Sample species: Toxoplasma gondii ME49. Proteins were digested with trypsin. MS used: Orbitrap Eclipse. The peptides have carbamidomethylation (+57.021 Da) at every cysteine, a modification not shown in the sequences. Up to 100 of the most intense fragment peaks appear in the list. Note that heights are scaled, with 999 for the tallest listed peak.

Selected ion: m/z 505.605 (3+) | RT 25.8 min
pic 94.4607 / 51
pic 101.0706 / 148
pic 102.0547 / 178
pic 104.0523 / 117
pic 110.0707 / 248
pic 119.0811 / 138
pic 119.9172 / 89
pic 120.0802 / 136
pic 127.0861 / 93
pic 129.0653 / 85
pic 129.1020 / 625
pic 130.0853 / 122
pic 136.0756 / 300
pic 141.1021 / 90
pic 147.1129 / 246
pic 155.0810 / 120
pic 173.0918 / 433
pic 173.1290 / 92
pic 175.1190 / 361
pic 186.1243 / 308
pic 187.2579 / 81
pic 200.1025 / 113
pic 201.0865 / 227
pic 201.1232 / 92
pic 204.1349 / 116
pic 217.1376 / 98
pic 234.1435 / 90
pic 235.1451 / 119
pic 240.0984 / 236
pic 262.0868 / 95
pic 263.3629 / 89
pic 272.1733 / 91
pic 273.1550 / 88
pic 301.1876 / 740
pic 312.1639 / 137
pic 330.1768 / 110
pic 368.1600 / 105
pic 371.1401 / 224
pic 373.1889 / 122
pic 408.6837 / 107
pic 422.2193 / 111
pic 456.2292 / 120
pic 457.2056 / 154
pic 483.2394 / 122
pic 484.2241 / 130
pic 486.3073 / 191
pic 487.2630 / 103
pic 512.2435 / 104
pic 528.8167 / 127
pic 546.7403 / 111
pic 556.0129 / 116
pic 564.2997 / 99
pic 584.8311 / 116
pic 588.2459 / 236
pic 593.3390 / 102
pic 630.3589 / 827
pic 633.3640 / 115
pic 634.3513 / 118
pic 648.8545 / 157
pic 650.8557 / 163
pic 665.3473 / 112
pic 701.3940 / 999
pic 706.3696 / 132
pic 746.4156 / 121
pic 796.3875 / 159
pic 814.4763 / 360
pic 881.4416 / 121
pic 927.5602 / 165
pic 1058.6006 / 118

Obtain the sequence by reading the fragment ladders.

Precursor m/z 505.605, charge 3+, neutral mass 1513.793 Da.

With water plus a proton (19.018) as the starting point, the y ladder from the C-terminus reads:
y1 147.1129: +128.0951 = K
y2 204.1349: +57.0220 = G
y3 301.1876: +97.0527 = P
y5 486.3073: +185.1197 = maybe G + K; order not shown
y7 630.3589: +144.0516 = maybe G + S; order not shown
y8 701.3940: +71.0351 = A
y9 814.4763: +113.0823 = L/I
y10 927.5602: +113.0839 = L/I
y11 1058.6006: +131.0404 = M
Mass difference, last y ion to MH+: 456.20 = a stretch that the mass alone does not identify

b series, read from the N-terminus, starting from a proton (1.007):
b2 201.0865: +200.0792 = maybe A + E; order not shown
b4 457.2056: +256.1191 = a mass that would fit Q + Q
b5 588.2459: +131.0403 = M

Sequence with mass gaps: [200.0792 Da][256.1191 Da]MLLA[144.0516 Da][185.1197 Da]PGK. L is written for L/I.

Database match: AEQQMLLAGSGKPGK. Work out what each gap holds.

The gap of 200.0792 is AE, calculated 200.080.
The gap of 256.1191 is QQ, calculated 256.117.
The gap of 144.0516 is GS, calculated 144.053.
The gap of 185.1197 is GK, calculated 185.116.
Its calculated mass is 1513.792 Da, and the precursor gives 1513.793.

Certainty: firm, 99%
Labelled peaks: 101.07 = Imm-Q; 102.05 = Imm-E; 104.05 = Imm-M; 127.09 = internal PG-CO; 129.07 = internal AG; 129.10 = y1-H2O; 130.09 = y1-NH3; 147.11 = y1; 155.08 = internal PG; 173.09 = a2; 186.12 = y2-H2O; 201.09 = b2; 204.13 = y2; 235.15 = y5-NH3^2+; 273.16 = internal SGK; 301.19 = y3; 330.18 = internal GSGK; 373.19 = internal QML; 457.21 = b4; 486.31 = y5; 584.83 = y12-H2O^2+; 588.25 = b5; 630.36 = y7; 648.85 = y13-H2O^2+; 701.39 = y8; 814.48 = y9; 927.56 = y10; 1058.60 = y11